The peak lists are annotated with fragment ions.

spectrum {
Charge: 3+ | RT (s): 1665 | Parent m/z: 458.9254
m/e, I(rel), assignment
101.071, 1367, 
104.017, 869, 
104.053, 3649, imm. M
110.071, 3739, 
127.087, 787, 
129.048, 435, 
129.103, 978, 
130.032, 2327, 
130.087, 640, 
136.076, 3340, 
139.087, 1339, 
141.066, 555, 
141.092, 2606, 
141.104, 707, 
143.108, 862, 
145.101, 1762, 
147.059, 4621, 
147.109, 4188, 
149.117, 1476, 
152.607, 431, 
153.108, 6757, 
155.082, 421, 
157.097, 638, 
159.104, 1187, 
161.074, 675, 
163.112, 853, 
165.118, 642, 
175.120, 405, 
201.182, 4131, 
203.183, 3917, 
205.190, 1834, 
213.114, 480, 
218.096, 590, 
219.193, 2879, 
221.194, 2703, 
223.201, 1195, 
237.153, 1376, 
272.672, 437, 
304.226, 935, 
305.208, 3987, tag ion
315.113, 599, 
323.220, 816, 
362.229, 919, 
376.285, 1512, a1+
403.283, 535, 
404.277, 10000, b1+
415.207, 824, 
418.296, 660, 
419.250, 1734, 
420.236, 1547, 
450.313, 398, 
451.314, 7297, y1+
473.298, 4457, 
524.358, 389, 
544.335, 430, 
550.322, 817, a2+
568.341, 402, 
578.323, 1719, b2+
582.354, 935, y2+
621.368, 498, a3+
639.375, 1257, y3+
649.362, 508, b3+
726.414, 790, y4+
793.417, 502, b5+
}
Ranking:
- [iTRAQ8plex]-VC[Propionamide]ASGMK[iTRAQ8plex]	90%
Modifications: an iTRAQ 8-plex tag on the N-terminus, propionamide on C2 and an iTRAQ 8-plex tag on K7; Elemental formula: C44[13C]14H103N15[15N]2O16S2; Share of listed intensity explained: 30%; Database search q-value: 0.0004; Protein: Acetyl-CoA acetyltransferase, mitochondrial (ACAT1, A0A8C2RP62); Observed mass: 1373.754 Da; Stretches of unproven order: none

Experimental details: The sample was prepared from Capra hircus. Recorded for this sample: strain: Anhui white goat; material: ovary; itraq mix: prepubertal and pubertal ovaries. The peptides come from proteins digested with trypsin. The spectra were recorded on Q Exactive HF.